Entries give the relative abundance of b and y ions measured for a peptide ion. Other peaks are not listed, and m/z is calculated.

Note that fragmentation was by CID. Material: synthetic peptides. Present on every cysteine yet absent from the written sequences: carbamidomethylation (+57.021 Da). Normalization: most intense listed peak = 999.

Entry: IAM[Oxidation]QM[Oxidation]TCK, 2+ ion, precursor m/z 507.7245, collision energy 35
147.113 19 y1
185.128 103 b2
278.117 3 y4++
307.143 83 y2
332.164 75 b3
342.146 2 y5++
408.191 172 y3
415.664 999 y6++
451.182 541 y7++
460.222 68 b4
555.227 126 y4
607.258 76 b5
683.285 391 y5
708.305 18 b6
830.320 557 y6
868.336 168 b7
901.358 200 y7

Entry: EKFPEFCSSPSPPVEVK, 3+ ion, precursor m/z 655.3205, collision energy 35
203.110 2 b3++
246.181 60 y2
258.145 12 b2
286.176 3 y5++
334.703 153 y6++
375.224 26 y3
378.219 7 y7++
405.213 51 b3
426.745 691 y8++
470.261 131 y9++
474.292 15 y4
502.266 31 b4
513.224 29 b8++
513.777 41 y10++
556.740 438 b9++
571.345 62 y5
593.792 162 y11++
605.266 26 b10++
631.309 117 b5
648.782 28 b11++
667.326 67 y12++
668.398 354 y6
697.308 8 b12++
745.835 3 b13++
755.430 130 y7
778.377 52 b6
780.374 159 y14++
795.369 20 b14++
852.483 999 y8
853.908 560 y15++
859.890 136 b15++
909.424 77 b16++
917.956 12 y16++
938.408 45 b7
939.515 90 y9
1025.440 35 b8
1026.547 102 y10
1112.472 220 b9
1209.525 2 b10
1296.557 13 b11

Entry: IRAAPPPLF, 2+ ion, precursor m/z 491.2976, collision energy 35
166.086 94 y1
206.637 1 b4++
255.163 44 b5++
270.192 5 b2
279.170 2 y2
303.690 350 b6++
341.230 2 b3
352.216 710 b7++
376.223 28 y3
408.758 999 b8++
412.267 219 b4
434.756 2 y8++
473.276 70 y4
509.319 78 b5
570.329 172 y5
606.372 33 b6
641.366 2 y6
703.425 7 b7
712.403 4 y7
816.509 252 b8
868.504 1 y8

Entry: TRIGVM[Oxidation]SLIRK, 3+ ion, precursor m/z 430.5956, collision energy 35
147.113 49 y1
152.111 1 y2++
186.124 4 b3++
208.653 20 y3++
214.634 24 b4++
258.156 84 b2
264.169 40 b5++
265.195 58 y4++
303.214 112 y2
308.711 145 y5++
337.686 156 b6++
371.240 58 b3
381.202 94 b7++
382.228 353 y6++
416.298 999 y3
428.262 7 b4
437.744 24 b8++
460.273 40 y8++
494.286 13 b9++
516.815 169 y9++
527.330 824 b5
529.382 276 y4
572.337 362 b10++
616.414 987 y5
674.365 87 b6
761.397 125 b7
763.449 50 y6
862.518 1 y7
874.482 13 b8
987.566 5 b9
1032.623 1 y9

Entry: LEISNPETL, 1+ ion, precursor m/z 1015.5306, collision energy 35
356.218 81 b3
362.192 10 y3
443.250 66 b4
459.245 999 y4
557.293 358 b5
573.288 242 y5
654.346 12 b6
660.320 148 y6
773.404 619 y7
783.388 218 b7
884.436 950 b8
902.447 160 y8

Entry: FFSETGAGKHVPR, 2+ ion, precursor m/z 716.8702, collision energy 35
272.172 445 y2
295.144 96 b2
347.211 13 y6++
371.240 318 y3
382.176 51 b3
411.241 72 y8++
461.764 261 y9++
508.299 843 y4
511.219 38 b4
526.286 110 y10++
569.802 999 y11++
581.288 15 b11++
612.266 76 b5
636.394 210 y5
643.336 395 y12++
669.288 63 b6
693.415 559 y6
740.325 47 b7
764.453 194 y7
797.346 44 b8
821.474 642 y8
922.522 577 y9
925.441 155 b9
1051.564 118 y10
1062.500 25 b10
1138.596 419 y11
1161.569 776 b11
1258.621 53 b12
1285.665 6 y12

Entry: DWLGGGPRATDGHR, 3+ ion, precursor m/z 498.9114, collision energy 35
175.119 10 y1
185.103 3 y3++
293.141 2 y5++
302.114 266 b2
312.178 4 y2
328.659 3 y6++
369.199 35 y3
415.198 100 b3
420.212 11 b8++
455.236 26 y8++
455.730 26 b9++
472.219 36 b4
483.747 33 y9++
484.226 12 y4
506.254 1 b10++
512.258 88 y10++
540.768 511 y11++
563.767 4 b11++
585.274 6 y5
586.262 5 b6
592.278 7 b12++
597.310 999 y12++
656.311 5 y6
660.808 9 b13++
683.315 9 b7
812.412 1 y7
839.416 2 b8
909.465 1 y8
910.453 1 b9
1080.529 1 y11
1193.613 1 y12

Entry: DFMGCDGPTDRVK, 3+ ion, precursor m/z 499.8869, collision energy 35
147.113 2 y1
246.181 4 y2
259.158 1 y4++
263.103 217 b2
309.682 2 y5++
358.208 6 y6++
386.719 70 y7++
394.143 56 b3
402.282 6 y3
444.233 20 y8++
451.165 13 b4
517.309 3 y4
524.248 40 y9++
552.759 607 y10++
611.195 6 b5
618.279 999 y11++
618.357 999 y5
626.740 6 b11++
676.274 5 b12++
691.813 4 y12++
715.410 1 y6
726.222 10 b6
772.431 21 y7
783.244 3 b7
880.296 1 b8
887.458 1 y8
981.344 1 b9
1047.489 1 y9
1096.371 1 b10

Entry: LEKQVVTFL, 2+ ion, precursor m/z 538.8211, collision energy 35
243.134 139 b2
250.147 39 b4++
279.170 524 y2
349.216 10 b6++
371.229 47 b3
380.218 456 y3
399.740 44 b7++
417.758 20 y7++
473.274 798 b8++
479.286 283 y4
482.279 97 y8++
499.287 91 b4
578.355 46 y5
598.356 386 b5
697.424 999 b6
706.413 62 y6
798.472 494 b7
834.508 326 y7
945.540 181 b8
963.551 30 y8

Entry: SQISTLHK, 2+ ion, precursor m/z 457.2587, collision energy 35
147.113 38 y1
216.098 591 b2
284.172 46 y2
293.171 3 y5++
329.182 132 b3
349.713 46 y6++
384.206 8 b7++
397.256 21 y3
413.743 47 y7++
416.214 28 b4
498.303 71 y4
517.262 5 b5
585.336 606 y5
630.346 17 b6
698.420 999 y6
767.405 133 b7
826.478 3 y7

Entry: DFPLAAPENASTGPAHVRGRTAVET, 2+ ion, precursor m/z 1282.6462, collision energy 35
360.155 1 b3
419.214 1 y4
473.239 1 b4
520.261 1 y5
544.277 4 b5
615.314 3 b6
647.355 1 y12++
675.865 2 y13++
676.362 4 y6
712.366 1 b7
726.389 4 y14++
733.384 18 y7
769.905 2 y15++
805.424 7 y16++
838.407 1 b17++
841.409 2 b8
862.445 58 y17++
889.485 2 y8
916.458 4 b18++
926.967 2 y18++
944.969 7 b19++
955.452 1 b9
975.493 30 y19++
988.553 3 y9
1011.012 10 y20++
1023.019 12 b20++
1026.489 2 b10
1046.530 14 y21++
1073.543 3 b21++
1103.072 12 y22++
1109.062 8 b22++
1113.521 2 b11
1125.612 4 y10
1151.599 58 y23++
1158.596 10 b23++
1196.649 3 y11
1214.569 25 b12
1223.117 108 b24++
1225.133 999 y24++
1271.590 1 b13